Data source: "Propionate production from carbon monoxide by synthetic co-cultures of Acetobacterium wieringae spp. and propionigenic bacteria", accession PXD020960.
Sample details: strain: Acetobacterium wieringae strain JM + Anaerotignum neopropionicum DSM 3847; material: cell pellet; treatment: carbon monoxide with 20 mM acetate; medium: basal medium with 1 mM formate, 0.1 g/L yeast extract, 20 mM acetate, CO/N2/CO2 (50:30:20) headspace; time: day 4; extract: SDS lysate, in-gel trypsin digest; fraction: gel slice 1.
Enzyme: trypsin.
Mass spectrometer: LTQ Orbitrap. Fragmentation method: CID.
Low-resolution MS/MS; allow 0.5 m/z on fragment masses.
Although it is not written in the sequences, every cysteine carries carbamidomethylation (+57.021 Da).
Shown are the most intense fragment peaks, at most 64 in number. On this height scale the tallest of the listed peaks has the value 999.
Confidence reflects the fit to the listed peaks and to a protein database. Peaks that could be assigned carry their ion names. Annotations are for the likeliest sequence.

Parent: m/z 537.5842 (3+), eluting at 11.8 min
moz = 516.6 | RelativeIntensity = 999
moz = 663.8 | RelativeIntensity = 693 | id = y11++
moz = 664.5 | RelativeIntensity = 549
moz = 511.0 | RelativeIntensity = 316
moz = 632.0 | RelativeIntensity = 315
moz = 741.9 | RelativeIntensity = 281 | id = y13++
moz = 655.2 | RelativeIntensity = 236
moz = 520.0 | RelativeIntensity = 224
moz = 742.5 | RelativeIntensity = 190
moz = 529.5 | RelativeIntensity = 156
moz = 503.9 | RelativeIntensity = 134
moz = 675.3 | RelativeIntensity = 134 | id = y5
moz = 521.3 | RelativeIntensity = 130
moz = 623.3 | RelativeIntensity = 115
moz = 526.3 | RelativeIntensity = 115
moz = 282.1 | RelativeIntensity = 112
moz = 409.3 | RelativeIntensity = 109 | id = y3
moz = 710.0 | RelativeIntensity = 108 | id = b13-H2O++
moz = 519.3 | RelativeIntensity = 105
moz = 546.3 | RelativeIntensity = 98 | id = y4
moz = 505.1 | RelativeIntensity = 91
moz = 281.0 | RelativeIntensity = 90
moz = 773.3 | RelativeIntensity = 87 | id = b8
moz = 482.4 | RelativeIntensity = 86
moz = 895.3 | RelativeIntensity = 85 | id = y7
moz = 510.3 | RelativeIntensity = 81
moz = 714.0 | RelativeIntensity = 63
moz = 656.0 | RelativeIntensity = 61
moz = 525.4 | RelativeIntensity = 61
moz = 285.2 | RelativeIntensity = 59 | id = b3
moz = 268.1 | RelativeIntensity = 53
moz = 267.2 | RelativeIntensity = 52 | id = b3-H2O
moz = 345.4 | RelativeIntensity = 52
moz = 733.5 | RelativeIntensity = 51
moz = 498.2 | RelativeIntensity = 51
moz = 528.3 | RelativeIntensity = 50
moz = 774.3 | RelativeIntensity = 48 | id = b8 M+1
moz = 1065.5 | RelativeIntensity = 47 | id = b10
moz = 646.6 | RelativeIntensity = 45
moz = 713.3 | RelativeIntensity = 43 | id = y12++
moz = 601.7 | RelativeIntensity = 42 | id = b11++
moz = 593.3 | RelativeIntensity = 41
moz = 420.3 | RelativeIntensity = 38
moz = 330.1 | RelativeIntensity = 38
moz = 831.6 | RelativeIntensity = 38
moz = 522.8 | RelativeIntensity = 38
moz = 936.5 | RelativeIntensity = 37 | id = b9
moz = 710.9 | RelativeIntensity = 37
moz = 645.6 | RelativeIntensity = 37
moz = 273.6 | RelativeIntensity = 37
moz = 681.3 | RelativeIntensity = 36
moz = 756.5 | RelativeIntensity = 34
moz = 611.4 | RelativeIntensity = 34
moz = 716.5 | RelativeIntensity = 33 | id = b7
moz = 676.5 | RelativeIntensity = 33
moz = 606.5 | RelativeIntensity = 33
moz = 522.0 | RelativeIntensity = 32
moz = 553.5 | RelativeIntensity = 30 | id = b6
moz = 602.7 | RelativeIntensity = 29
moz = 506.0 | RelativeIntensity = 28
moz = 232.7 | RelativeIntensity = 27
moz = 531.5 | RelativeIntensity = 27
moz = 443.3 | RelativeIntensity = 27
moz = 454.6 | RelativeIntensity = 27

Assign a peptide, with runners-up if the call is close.
1. KGVPNGYGYEHSM(+15.99)R	0.99

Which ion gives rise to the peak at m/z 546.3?
For m/z 546.3, the assignment is y4: the last 4 residues (HSMR), charge 1+.

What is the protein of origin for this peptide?
Vitamin B12-dependent ribonucleotide reductase (FXB42_05540, A0A5D0WSB7, Acetobacterium wieringae), residues 93 to 106; number of other genes with the same peptide: 2.

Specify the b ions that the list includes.
b3, b6, b7, b8, b9, b10 and b11.

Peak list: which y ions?
y3, y4, y5, y7, y11, y12 and y13.